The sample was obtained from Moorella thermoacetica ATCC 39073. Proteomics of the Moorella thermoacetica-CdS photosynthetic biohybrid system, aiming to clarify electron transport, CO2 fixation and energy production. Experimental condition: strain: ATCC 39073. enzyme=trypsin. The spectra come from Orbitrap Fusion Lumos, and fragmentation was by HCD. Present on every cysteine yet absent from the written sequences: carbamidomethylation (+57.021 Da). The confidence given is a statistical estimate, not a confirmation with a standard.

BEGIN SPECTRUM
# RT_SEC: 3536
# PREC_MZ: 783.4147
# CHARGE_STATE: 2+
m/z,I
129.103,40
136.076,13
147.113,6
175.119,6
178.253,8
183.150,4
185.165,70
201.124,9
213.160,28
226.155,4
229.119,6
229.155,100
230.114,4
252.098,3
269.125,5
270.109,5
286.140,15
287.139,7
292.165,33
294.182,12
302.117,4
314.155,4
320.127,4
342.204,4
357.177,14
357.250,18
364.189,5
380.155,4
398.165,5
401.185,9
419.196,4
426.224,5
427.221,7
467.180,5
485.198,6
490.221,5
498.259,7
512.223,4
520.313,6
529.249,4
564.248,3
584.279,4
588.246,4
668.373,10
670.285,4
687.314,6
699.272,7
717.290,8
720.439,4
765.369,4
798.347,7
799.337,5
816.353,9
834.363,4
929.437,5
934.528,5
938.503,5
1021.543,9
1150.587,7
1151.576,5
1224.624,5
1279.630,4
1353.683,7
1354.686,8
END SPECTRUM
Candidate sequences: {"IVEGTQSMTVYKPI": "99%"}
Modifications: none
Formula: C70H116N16O22S
Monoisotopic mass: 1564.8171 Da
Bonds covered: 6 of 13
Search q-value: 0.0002
Protein's organism: Moorella thermoacetica
Cleavage: one end was not made by the enzyme
Peak identities: y(2) at 229.155, y(3) at 357.250, y(4) at 520.313, y(8) at 938.503, y(11) at 1224.624, y(12) at 1353.683, b(2) at 213.160, b(3) at 342.204, y(10)-NH3 at 1150.587, b(9)-H2O at 929.437, a(2) at 185.165, int TV at 201.124, int KP at 226.155, int VE at 229.119, int TQ at 230.114, int VEG at 286.140, int YK at 292.165, int SMT-H2O at 302.117, int SMT at 320.127, int TVY at 364.189, int SMTV at 419.196, imm(Y) at 136.076, y(12) 13C at 1354.686